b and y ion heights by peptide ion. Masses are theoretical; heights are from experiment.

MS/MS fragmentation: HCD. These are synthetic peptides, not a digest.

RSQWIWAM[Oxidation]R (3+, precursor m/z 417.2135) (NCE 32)
175.119 : 32 [y1]
186.603 : 1 [b3(2+)]
244.140 : 10 [b2]
279.643 : 6 [b4(2+)]
290.139 : 2 [y4(2+)]
322.154 : 4 [y2]
372.199 : 73 [b3]
393.191 : 31 [y3]
429.224 : 9 [b6(2+)]
558.278 : 100 [b4]
579.271 : 63 [y4]
671.362 : 18 [b5]
692.355 : 5 [y5]
857.442 : 1 [b6]

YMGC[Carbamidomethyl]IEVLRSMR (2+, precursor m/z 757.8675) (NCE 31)
175.119 : 100 [y1]
295.111 : 18 [b2]
306.159 : 6 [y2]
352.133 : 10 [b3]
381.226 : 17 [y6(2+)]
393.191 : 20 [y3]
502.289 : 6 [y8(2+)]
512.163 : 10 [b4]
582.305 : 8 [y9(2+)]
610.816 : 24 [y10(2+)]
662.377 : 9 [y5]
676.336 : 20 [y11(2+)]
754.290 : 6 [b6]
761.445 : 15 [y6]
890.488 : 8 [y7]
1003.572 : 4 [y8]
1122.543 : 9 [b9]
1209.575 : 5 [b10]
1220.624 : 10 [y10]
1340.616 : 21 [b11]

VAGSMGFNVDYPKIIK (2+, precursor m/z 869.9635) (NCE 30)
147.113 : 67 [y1]
171.113 : 32 [b2]
228.134 : 55 [b3]
260.197 : 48 [y2]
315.166 : 19 [b4]
373.281 : 23 [y3]
598.429 : 100 [y5]
647.364 : 17 [y11(2+)]
761.492 : 95 [y6]
764.340 : 16 [b8]
784.911 : 62 [y14(2+)]
820.429 : 24 [y15(2+)]
876.519 : 64 [y7]
975.587 : 23 [y8]
1089.630 : 65 [y9]
1236.699 : 46 [y10]
1293.720 : 78 [y11]
1424.761 : 15 [y12]

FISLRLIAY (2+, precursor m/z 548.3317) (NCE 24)
182.081 : 30 [y1]
253.118 : 35 [y2]
261.160 : 28 [b2]
348.192 : 3 [b3]
365.734 : 1 [b6(2+)]
366.202 : 1 [y3]
422.276 : 4 [b7(2+)]
457.795 : 8 [b8(2+)]
474.797 : 1 [y8(2+)]
479.286 : 1 [y4]
617.377 : 2 [b5]
635.388 : 4 [y5]
730.461 : 6 [b6]
748.472 : 4 [y6]
835.504 : 100 [y7]
843.545 : 41 [b7]
914.582 : 32 [b8]
948.588 : 3 [y8]

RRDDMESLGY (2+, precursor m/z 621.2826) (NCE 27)
182.081 : 54 [y1]
239.103 : 63 [y2]
313.210 : 22 [b2]
337.656 : 11 [b5(2+)]
352.187 : 15 [y3]
402.177 : 91 [b6(2+)]
428.236 : 29 [b3]
439.219 : 14 [y4]
445.693 : 77 [b7(2+)]
502.235 : 75 [b8(2+)]
530.746 : 100 [b9(2+)]
543.263 : 83 [b4]
568.261 : 4 [y5]
674.304 : 5 [b5]
699.302 : 28 [y6]
803.346 : 6 [b6]
814.329 : 4 [y7]
1003.463 : 4 [b8]
1060.484 : 6 [b9]
1085.457 : 4 [y9]